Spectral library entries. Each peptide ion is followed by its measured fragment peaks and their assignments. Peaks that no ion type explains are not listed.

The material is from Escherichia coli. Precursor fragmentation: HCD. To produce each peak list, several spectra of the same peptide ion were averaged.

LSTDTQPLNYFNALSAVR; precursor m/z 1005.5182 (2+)
m=175.1188 i=10 <y1>
m=201.1233 i=18 <b2>
m=325.1875 i=6 <PLN internal>
m=345.2240 i=6 <y3>
m=545.3384 i=5 <y5>
m=628.2922 i=7 <b6-H2O>
m=730.4167 i=10 <y7>
m=877.4885 i=19 <y8>
m=1040.5515 i=21 <y9>
m=1154.5935 i=21 <y10>
m=1364.7352 i=100 <y12>
m=1492.7910 i=7 <y13>
Conf.: 99%